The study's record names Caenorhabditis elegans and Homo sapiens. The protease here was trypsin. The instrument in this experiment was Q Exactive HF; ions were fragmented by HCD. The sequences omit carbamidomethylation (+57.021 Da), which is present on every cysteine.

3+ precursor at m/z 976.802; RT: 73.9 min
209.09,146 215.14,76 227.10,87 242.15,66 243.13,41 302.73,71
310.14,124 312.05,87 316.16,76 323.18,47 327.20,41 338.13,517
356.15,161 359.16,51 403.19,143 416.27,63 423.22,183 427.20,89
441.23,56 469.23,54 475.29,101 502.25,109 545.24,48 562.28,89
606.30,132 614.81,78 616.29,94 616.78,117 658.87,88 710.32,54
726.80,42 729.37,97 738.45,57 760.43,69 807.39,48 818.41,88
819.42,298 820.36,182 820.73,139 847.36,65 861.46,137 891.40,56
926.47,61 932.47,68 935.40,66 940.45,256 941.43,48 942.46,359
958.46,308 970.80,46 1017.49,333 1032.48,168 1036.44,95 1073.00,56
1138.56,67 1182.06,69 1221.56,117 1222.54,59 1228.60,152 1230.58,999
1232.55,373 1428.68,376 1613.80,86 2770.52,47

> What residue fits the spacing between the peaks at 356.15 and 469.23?
Here the gap is 113.08, a match for leucine or isoleucine (L/I) with its residue mass of 113.08.

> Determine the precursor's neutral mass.
With 1.00728 as the proton mass, (m/z − 1.00728) × 3 = 2927.384 Da.

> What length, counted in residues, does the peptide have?
Length: 28 residues.

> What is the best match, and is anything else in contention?
  EPEIPSNQPGEHGKPVPVTDEEGMAAGR, probability 0.99

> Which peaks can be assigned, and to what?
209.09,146[b2-H2O+] 215.14,76[int(EI-CO)] 227.10,87[b2+] 242.15,66[?] 243.13,41[int(EI)] 302.73,71[?]
310.14,124[?] 312.05,87[?] 316.16,76[?] 323.18,47[?] 327.20,41[?] 338.13,517[b3-H2O+]
356.15,161[b3+] 359.16,51[?] 403.19,143[?] 416.27,63[?] 423.22,183[?] 427.20,89[int(PSNQ)]
441.23,56[a4+] 469.23,54[b4+] 475.29,101[?] 502.25,109[?] 545.24,48[y6-NH3+] 562.28,89[y6+]
606.30,132[int(PGEHGK)] 614.81,78[?] 616.29,94[?] 616.78,117[y12++] 658.87,88[?] 710.32,54[?]
726.80,42[?] 729.37,97[?] 738.45,57[?] 760.43,69[?] 807.39,48[y16++] 818.41,88[?]
819.42,298[?] 820.36,182[y8+] 820.73,139[?] 847.36,65[?] 861.46,137[?] 891.40,56[?]
926.47,61[?] 932.47,68[?] 935.40,66[y9+] 940.45,256[y18++] 941.43,48[?] 942.46,359[?]
958.46,308[?] 970.80,46[precursor-H2O+++] 1017.49,333[y20++] 1032.48,168[?] 1036.44,95[y10+] 1073.00,56[y21-NH3++]
1138.56,67[y22++] 1182.06,69[y23++] 1221.56,117[y24-H2O++] 1222.54,59[?] 1228.60,152[?] 1230.58,999[y24++]
1232.55,373[y12+] 1428.68,376[y14+] 1613.80,86[y16+] 2770.52,47[?]

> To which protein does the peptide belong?
Probable N-acetylgalactosaminyltransferase 7 (gly-7, O61397, Caenorhabditis elegans), residues 89 to 116.